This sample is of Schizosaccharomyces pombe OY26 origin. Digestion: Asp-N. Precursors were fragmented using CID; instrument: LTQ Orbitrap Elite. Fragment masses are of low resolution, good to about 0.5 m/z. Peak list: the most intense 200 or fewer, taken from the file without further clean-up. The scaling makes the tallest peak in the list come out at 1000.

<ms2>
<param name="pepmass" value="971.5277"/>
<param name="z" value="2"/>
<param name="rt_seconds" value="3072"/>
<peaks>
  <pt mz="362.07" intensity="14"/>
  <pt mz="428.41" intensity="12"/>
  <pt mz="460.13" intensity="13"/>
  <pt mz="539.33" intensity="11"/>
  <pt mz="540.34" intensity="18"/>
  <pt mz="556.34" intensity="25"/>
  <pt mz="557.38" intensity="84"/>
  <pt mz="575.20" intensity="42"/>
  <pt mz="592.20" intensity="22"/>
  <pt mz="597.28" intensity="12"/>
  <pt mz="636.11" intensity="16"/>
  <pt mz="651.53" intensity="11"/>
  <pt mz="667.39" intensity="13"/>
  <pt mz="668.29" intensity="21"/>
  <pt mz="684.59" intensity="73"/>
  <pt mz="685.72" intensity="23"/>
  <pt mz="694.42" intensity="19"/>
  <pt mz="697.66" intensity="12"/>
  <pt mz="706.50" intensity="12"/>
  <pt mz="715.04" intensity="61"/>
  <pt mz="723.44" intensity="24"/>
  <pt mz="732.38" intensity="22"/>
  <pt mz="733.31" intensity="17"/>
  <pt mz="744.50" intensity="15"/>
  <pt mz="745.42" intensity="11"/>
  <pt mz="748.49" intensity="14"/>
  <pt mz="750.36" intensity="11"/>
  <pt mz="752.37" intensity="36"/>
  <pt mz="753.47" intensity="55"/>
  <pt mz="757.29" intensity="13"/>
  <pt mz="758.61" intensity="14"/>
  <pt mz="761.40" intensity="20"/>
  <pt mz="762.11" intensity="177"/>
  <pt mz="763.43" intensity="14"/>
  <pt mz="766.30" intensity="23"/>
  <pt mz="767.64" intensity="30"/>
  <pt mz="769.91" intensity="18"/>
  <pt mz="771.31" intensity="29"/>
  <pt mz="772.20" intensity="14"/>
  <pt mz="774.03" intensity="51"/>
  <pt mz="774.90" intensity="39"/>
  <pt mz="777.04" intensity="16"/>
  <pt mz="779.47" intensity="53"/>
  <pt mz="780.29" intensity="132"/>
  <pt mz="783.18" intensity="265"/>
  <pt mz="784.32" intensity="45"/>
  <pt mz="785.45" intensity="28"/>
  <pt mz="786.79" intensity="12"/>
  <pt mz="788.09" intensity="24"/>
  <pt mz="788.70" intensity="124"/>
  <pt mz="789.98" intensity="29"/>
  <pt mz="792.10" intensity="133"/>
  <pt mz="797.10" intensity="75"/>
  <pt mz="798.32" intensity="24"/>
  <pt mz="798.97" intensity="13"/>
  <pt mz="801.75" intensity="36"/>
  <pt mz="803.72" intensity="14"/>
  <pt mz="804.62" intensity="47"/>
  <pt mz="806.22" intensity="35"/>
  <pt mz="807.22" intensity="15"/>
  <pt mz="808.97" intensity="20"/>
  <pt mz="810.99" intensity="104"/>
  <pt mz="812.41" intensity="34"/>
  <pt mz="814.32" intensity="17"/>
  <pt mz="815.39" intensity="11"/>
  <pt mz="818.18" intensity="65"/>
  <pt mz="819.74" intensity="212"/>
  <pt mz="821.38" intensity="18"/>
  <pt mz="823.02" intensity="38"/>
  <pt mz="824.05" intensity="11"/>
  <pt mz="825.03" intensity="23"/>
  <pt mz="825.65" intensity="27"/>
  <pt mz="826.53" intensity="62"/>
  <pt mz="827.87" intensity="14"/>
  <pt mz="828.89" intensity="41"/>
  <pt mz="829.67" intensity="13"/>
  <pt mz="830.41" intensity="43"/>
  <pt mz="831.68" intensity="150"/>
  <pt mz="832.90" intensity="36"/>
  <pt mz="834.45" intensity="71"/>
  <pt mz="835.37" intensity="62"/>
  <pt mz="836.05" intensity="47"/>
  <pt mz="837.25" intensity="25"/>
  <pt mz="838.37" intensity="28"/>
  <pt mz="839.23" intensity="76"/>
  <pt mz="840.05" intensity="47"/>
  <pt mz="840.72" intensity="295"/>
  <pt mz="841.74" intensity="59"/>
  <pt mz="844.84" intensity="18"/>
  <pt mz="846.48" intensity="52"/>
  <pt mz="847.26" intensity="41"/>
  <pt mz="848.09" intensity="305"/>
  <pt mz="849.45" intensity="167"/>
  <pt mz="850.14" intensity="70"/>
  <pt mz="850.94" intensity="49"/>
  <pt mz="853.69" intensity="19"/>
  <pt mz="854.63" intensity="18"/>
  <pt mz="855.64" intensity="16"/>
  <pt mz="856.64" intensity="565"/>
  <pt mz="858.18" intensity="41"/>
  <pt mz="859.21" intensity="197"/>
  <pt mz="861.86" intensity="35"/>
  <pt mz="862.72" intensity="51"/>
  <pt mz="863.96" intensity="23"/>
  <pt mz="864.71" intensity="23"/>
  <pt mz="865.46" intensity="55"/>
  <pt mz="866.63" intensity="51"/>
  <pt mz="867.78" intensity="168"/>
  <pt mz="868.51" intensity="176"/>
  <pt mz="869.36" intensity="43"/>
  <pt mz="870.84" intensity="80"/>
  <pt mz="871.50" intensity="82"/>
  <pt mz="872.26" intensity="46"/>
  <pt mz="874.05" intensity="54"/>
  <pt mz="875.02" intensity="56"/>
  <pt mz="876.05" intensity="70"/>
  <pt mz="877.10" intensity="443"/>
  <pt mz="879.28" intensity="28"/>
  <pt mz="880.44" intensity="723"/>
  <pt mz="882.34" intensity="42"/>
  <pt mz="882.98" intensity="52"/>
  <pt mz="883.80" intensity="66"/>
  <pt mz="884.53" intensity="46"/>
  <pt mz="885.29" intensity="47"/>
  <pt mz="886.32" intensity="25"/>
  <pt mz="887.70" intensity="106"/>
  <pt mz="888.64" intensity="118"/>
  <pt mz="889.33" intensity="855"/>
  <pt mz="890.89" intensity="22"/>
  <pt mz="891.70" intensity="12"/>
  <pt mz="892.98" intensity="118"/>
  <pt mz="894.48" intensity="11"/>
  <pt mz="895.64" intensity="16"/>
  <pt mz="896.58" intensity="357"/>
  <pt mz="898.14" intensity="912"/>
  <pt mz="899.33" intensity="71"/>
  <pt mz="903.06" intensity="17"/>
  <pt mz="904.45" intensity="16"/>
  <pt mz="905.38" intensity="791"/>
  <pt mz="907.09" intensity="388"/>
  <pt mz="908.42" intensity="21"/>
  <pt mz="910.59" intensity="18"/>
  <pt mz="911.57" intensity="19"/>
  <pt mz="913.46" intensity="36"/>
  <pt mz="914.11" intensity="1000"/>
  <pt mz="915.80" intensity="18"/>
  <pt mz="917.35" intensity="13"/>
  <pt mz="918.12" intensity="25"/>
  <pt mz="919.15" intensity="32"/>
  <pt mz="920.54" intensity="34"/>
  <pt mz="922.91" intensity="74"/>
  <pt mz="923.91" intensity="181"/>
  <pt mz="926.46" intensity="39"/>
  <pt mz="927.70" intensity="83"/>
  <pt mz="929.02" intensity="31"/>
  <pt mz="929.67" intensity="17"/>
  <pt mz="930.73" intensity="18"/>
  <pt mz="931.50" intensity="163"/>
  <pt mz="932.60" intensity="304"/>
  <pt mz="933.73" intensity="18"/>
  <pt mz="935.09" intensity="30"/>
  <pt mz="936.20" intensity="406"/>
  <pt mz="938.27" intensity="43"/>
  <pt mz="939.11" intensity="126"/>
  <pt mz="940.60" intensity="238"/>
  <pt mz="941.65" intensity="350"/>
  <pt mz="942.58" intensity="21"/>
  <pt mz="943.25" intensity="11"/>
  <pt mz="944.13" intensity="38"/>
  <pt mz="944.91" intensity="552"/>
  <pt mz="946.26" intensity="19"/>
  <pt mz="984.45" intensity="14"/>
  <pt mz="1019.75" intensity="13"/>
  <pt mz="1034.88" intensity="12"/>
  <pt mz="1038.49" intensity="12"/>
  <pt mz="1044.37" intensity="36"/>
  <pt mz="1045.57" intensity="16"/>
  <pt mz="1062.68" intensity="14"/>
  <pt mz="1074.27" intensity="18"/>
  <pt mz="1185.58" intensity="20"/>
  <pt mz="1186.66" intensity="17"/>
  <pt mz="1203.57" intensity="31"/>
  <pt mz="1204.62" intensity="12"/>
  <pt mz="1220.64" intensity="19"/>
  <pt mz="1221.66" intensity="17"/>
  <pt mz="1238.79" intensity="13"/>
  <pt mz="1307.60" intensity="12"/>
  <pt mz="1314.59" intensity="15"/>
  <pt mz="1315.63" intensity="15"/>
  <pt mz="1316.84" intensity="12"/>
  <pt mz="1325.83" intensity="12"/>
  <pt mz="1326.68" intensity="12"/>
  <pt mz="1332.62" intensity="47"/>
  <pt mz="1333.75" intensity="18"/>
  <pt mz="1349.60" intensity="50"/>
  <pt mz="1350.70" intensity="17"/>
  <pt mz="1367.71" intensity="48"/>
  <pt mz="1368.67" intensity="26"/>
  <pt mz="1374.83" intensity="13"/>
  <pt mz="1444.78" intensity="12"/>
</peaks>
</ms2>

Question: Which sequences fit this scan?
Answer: DDTSRSIIRNVKGPVRE, very high

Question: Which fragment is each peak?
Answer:
- y5, 557.38
- b5, 575.20
- y15 2+, 856.64
- b8-NH3, 871.50
- b8, 888.64
- b16 2+ or y8, 898.14
- y16 2+, 914.11

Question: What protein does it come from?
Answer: Small ribosomal subunit protein eS28A (rps2801, P0CT79), residues 35 to 51.

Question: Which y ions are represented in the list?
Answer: y5, y15 and y16.